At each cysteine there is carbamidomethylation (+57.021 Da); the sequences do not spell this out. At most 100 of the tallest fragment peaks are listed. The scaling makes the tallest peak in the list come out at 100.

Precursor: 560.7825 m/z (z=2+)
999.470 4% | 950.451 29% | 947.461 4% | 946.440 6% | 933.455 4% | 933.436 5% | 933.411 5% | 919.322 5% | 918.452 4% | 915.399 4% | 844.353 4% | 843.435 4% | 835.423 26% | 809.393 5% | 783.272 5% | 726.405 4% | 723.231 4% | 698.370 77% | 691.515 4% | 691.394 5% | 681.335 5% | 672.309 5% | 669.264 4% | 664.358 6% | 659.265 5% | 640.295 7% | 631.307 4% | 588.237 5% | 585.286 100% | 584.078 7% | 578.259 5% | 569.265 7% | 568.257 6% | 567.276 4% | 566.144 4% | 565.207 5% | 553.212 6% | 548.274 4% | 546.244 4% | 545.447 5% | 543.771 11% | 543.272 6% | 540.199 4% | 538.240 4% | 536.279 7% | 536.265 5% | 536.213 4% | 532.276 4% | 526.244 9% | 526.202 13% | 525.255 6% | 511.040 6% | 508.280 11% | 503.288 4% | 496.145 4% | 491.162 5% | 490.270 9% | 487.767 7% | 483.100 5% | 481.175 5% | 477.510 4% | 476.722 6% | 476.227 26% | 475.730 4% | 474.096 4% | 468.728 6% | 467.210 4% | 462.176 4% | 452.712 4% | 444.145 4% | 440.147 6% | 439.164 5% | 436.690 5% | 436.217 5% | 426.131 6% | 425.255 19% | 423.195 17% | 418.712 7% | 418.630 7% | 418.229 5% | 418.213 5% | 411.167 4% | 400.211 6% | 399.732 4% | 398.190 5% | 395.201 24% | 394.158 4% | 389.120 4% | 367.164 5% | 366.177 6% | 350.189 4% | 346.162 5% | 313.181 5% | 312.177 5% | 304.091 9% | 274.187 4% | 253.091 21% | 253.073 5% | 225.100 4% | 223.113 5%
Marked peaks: 312.177 = y2 | 425.255 = y3 | 585.286 = y4 | 698.370 = y5 | 835.423 = y6 | 418.229 = y6^2+ | 950.451 = y7 | 475.730 = y7^2+ | 532.276 = y8^2+ | 423.195 = b4 | 536.279 = b5 | 809.393 = b7 | 946.440 = b8 | 567.276 = y4-H2O | 568.257 = y4-NH3 | 681.335 = y5-NH3 | 933.436 = y7-NH3 | 467.210 = y7-NH3^2+ | 395.201 = a4 | 508.280 = a5 | 918.452 = a8 | 526.202 = internal DHIC
Sequence: GIDHICIHR
Probability correct: 0.99
Mods: only the fixed ones
Elemental formula: C47H77N17O13S
Calculated mass: 1119.5607 Da
Intensity explained: 47%
Bonds covered: 8 of 8
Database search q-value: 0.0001
Peptide ends: one end was not made by the enzyme

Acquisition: Sample conditions: organism: Macaca fascicularis; material: sperm. The digesting enzyme was trypsin. Instrument of acquisition: timsTOF Pro.